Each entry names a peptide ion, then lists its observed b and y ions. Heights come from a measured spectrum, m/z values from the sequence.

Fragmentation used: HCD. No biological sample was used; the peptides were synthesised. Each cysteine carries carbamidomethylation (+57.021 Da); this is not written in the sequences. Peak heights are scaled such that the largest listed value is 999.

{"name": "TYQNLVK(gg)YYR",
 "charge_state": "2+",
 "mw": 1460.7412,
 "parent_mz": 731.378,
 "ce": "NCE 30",
 "msms": [[175.119, 160, "y1"], [265.118, 260, "b2"], [338.182, 200, "y2"], [393.177, 130, "b3"], [421.730, 40, "y5++"], [501.246, 490, "y3"], [507.220, 160, "b4"], [599.322, 80, "y8++"], [620.304, 160, "b5"], [680.854, 60, "y9++"], [719.372, 40, "b6"], [743.383, 839, "y4"], [842.452, 949, "y5"], [955.536, 470, "y6"], [961.510, 20, "b7"], [1069.579, 999, "y7"], [1197.637, 599, "y8"]]}

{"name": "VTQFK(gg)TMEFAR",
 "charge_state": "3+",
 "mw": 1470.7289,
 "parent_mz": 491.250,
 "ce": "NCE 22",
 "msms": [[175.119, 130, "y1"], [201.123, 460, "b2"], [246.156, 80, "y2"], [327.157, 100, "y5++"], [329.182, 110, "b3"], [359.698, 70, "b5++"], [377.681, 40, "y6++"], [393.224, 370, "y3"], [410.222, 80, "b6++"], [475.742, 60, "b7++"], [476.250, 150, "b4"], [498.750, 250, "y7++"], [522.267, 999, "y4"], [572.284, 420, "y8++"], [636.314, 519, "y9++"], [653.308, 440, "y5"], [686.838, 929, "y10++"], [718.388, 80, "b5"], [754.355, 440, "y6"], [819.436, 100, "b6"], [1143.562, 60, "y8"]]}

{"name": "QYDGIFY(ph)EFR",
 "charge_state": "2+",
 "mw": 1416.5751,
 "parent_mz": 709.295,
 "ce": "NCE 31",
 "msms": [[175.119, 100, "y1"], [292.129, 20, "b2"], [322.187, 140, "y2"], [421.168, 70, "y5++"], [451.230, 70, "y3"], [464.178, 20, "b4"], [694.260, 230, "y4"], [841.328, 999, "y5"], [954.412, 100, "y6"], [1011.434, 350, "y7"], [1126.460, 390, "y8"], [1289.524, 50, "y9"]]}

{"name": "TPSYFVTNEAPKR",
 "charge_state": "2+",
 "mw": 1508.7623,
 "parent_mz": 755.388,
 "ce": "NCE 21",
 "msms": [[175.119, 230, "y1"], [199.108, 220, "b2"], [286.140, 80, "b3"], [400.267, 549, "y3"], [449.203, 380, "b4"], [471.304, 330, "y4"], [596.271, 360, "b5"], [600.346, 110, "y5"], [612.822, 160, "y10++"], [656.338, 989, "y11++"], [695.340, 400, "b6"], [704.865, 450, "y12++"], [714.389, 160, "y6"], [796.388, 120, "b7"], [815.437, 999, "y7"], [914.505, 529, "y8"], [1039.473, 200, "b9"], [1061.574, 569, "y9"], [1110.510, 310, "b10"], [1224.637, 110, "y10"], [1311.669, 250, "y11"]]}

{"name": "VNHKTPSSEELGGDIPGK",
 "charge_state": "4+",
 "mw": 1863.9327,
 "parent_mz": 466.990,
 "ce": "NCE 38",
 "msms": [[147.113, 160, "y1"], [151.097, 40, "y3++"], [204.134, 330, "y2"], [214.119, 50, "b2"], [301.187, 999, "y3"], [351.178, 100, "b3"], [414.271, 90, "y4"], [426.222, 20, "b8++"], [479.272, 40, "b4"], [490.743, 50, "b9++"], [529.298, 30, "y5"], [555.265, 80, "b10++"], [580.320, 70, "b5"], [586.320, 40, "y6"], [643.341, 100, "y7"], [980.480, 20, "b9"], [1109.522, 10, "b10"]]}

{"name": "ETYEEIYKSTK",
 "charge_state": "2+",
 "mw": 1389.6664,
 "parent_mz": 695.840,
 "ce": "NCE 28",
 "msms": [[147.113, 210, "y1"], [231.098, 330, "b2"], [248.160, 180, "y2"], [335.193, 509, "y3"], [394.161, 130, "b3"], [463.287, 360, "y4"], [499.264, 120, "y8++"], [523.203, 150, "b4"], [580.795, 959, "y9++"], [626.351, 939, "y5"], [631.319, 500, "y10++"], [652.246, 180, "b5"], [739.435, 769, "y6"], [765.330, 110, "b6"], [868.477, 989, "y7"], [928.393, 50, "b7"], [997.520, 999, "y8"], [1143.520, 70, "b9"], [1160.583, 879, "y9"], [1244.568, 50, "b10"], [1261.631, 60, "y10"]]}

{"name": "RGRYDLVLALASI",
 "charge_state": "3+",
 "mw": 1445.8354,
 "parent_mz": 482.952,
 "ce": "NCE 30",
 "msms": [[132.102, 250, "y1"], [219.134, 330, "y2"], [324.664, 140, "b5++"], [381.206, 40, "b6++"], [430.741, 80, "b7++"], [487.283, 260, "b8++"], [522.801, 999, "b9++"], [579.343, 959, "b10++"], [614.862, 819, "b11++"], [658.378, 270, "b12++"]]}

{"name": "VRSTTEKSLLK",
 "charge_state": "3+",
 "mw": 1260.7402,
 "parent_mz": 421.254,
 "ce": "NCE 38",
 "msms": [[147.113, 999, "y1"], [256.177, 210, "b2"], [260.197, 539, "y2"], [343.209, 190, "b3"], [373.281, 130, "y3"], [444.257, 370, "b4"], [445.241, 579, "b8++"], [460.313, 509, "y4"], [501.783, 150, "b9++"], [545.304, 490, "b5"], [588.408, 180, "y5"], [674.347, 859, "b6"], [717.451, 80, "y6"], [802.442, 320, "b7"], [889.474, 160, "b8"]]}

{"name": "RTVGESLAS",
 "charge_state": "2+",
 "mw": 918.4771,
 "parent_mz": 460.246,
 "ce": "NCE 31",
 "msms": [[106.050, 230, "y1"], [177.087, 230, "y2"], [315.664, 30, "b6++"], [357.224, 40, "b3"], [414.246, 40, "b4"], [543.289, 250, "b5"], [630.321, 999, "b6"], [743.405, 839, "b7"], [814.442, 200, "b8"]]}

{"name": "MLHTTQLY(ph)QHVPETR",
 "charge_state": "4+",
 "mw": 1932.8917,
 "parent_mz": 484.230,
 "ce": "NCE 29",
 "msms": [[175.119, 40, "y1"], [251.635, 110, "y4++"], [276.167, 210, "y2"], [369.698, 60, "y6++"], [382.191, 80, "b3"], [405.209, 20, "y3"], [408.192, 20, "y9+++"], [433.728, 20, "y7++"], [445.197, 40, "b10+++"], [483.238, 40, "b4"], [502.262, 999, "y4"], [555.242, 350, "y8++"], [563.930, 60, "y13+++"], [584.286, 60, "b5"], [601.330, 190, "y5"], [601.624, 80, "y14+++"], [611.784, 260, "y9++"], [667.292, 180, "b10++"], [675.814, 70, "y10++"], [712.345, 70, "b6"], [726.338, 20, "y11++"], [738.389, 100, "y6"], [776.861, 60, "y12++"], [866.448, 30, "y7"]]}

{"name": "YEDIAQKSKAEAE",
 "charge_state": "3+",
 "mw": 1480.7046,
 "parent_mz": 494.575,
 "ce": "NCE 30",
 "msms": [[148.060, 390, "y1"], [219.098, 280, "y2"], [293.113, 340, "b2"], [348.140, 30, "y3"], [381.703, 50, "y7++"], [408.140, 250, "b3"], [419.177, 30, "y4"], [445.733, 40, "y8++"], [481.251, 330, "y9++"], [521.224, 50, "b4"], [537.793, 260, "y10++"], [547.272, 60, "y5"], [567.793, 10, "b10++"], [592.261, 30, "b5"], [595.307, 999, "y11++"], [632.314, 20, "b11++"], [634.304, 250, "y6"], [659.828, 939, "y12++"], [667.833, 20, "b12++"], [762.399, 200, "y7"], [890.458, 60, "y8"], [961.495, 110, "y9"]]}

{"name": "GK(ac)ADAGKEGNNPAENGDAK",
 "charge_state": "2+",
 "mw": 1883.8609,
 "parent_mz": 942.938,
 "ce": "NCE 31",
 "msms": [[147.113, 110, "y1"], [218.150, 999, "y2"], [228.134, 869, "b2"], [299.171, 380, "b3"], [390.198, 539, "y4"], [414.198, 350, "b4"], [485.235, 200, "b5"], [504.241, 360, "y5"], [633.284, 120, "y6"], [736.342, 470, "y15++"], [793.856, 150, "y16++"], [799.394, 480, "b8"], [801.374, 709, "y8"], [829.374, 460, "y17++"], [856.416, 110, "b9"], [915.417, 170, "y9"], [970.459, 110, "b10"], [1084.502, 639, "b11"], [1086.481, 609, "y11"], [1215.524, 490, "y12"], [1343.619, 120, "y13"], [1381.634, 160, "b14"], [1400.640, 180, "y14"], [1471.677, 200, "y15"]]}

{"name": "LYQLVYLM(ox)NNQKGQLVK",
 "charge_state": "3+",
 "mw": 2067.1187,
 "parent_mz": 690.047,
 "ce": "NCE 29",
 "msms": [[147.113, 200, "y1"], [244.166, 20, "y4++"], [246.181, 140, "y2"], [277.155, 410, "b2"], [359.265, 90, "y3"], [405.213, 689, "b3"], [487.324, 20, "y4"], [514.796, 40, "y9++"], [518.297, 150, "b4"], [544.345, 170, "y5"], [588.314, 280, "y10++"], [617.366, 60, "b5"], [644.856, 410, "y11++"], [672.440, 80, "y6"], [726.387, 999, "y12++"], [775.922, 819, "y13++"], [832.464, 609, "y14++"], [896.493, 410, "y15++"], [914.542, 50, "y8"], [978.025, 80, "y16++"], [1028.585, 130, "y9"], [1175.620, 90, "y10"], [1288.704, 60, "y11"], [1451.767, 70, "y12"]]}

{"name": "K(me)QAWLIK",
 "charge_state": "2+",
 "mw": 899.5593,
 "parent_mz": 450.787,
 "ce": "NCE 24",
 "msms": [[147.113, 679, "y1"], [260.197, 250, "y2"], [264.650, 30, "b4++"], [271.176, 20, "b2"], [321.192, 40, "b5++"], [342.214, 40, "b3"], [373.281, 40, "y3"], [528.293, 170, "b4"], [559.360, 20, "y4"], [630.397, 60, "y5"], [641.377, 999, "b5"], [754.461, 859, "b6"], [758.456, 120, "y6"]]}